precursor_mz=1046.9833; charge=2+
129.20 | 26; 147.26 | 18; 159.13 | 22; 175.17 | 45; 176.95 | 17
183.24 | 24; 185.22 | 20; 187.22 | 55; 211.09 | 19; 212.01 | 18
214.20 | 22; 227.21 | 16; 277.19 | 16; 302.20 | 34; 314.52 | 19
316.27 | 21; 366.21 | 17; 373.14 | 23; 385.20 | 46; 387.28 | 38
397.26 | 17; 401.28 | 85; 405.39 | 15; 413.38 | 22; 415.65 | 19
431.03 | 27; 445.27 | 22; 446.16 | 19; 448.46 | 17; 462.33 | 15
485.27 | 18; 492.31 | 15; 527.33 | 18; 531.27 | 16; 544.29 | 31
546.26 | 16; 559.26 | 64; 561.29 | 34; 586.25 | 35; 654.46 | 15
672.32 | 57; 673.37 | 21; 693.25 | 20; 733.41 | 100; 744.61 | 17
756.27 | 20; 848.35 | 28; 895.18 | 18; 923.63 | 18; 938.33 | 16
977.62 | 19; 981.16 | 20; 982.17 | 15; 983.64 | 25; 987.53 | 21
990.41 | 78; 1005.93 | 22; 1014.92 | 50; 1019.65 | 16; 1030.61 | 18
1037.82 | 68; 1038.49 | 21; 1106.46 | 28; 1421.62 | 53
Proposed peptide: IPGFEQPW[Dioxidation]EEDFGKPER
Assignment confidence: fairly confident
Alternatives: n/a
PTMs: dioxidation on W8
Matched intensity: 41%
Cleavages seen: 10 of 16
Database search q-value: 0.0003
Precursor neutral mass: 2091.952 Da
Ions assigned: y6 (733.41) | y3 (401.28) | y16 2+ (990.41) | p-H2O 2+ (1037.82) | b6 (672.32) | y11 (1421.62) | y1 (175.17) | a4 (387.28) | y5 (586.25) | b5 (544.29) | y9 (1106.46) | y7 (848.35) | a2 (183.24) | b6 M+1 (673.37) | b8 (987.53) | b2 (211.09) | b4-H2O (397.26)

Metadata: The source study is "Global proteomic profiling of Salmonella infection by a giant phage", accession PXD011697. Recorded for this sample: organism: Salmonella enterica serovar Typhimurium; material: cells; medium: M9CA medium with glucose. The proteins had been digested by trypsin. Tandem mass spectra were obtained on Orbitrap Fusion Lumos. Fragments were measured at unit resolution, so match them within 0.5 m/z.